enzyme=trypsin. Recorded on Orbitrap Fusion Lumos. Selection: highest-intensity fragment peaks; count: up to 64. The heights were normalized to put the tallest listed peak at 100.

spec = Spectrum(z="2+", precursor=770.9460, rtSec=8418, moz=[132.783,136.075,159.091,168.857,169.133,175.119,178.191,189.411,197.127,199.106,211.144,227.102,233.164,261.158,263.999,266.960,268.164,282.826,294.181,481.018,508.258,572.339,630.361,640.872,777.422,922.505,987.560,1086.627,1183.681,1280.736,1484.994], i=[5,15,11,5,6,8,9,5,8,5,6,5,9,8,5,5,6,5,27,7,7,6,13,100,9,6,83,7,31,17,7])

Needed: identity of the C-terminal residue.
That is arginine (R).

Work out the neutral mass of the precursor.
Using (m/z − 1.00728) × 2, the mass is 1539.877 Da.

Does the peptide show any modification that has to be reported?
Modifications to report: none.

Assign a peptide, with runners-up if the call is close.
LFPPVPLFTAVPSR
Match probability: 99%

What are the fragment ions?
169.133 = internal PV-CO, 175.119 = y1, 197.127 = internal PV, 211.144 = internal PL, 233.164 = a2, 261.158 = b2, 268.164 = internal AVP, 294.181 = internal PPV, 630.361 = y6, 640.872 = y12^2, 777.422 = y7, 987.560 = y9, 1086.627 = y10, 1183.681 = y11, 1280.736 = y12

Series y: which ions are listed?
y1, y6, y7, y9, y10, y11 and y12.

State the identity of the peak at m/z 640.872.
The ion observed at m/z 640.872 is y12^2. It represents the last 12 residues (PPVPLFTAVPSR), charge 2+.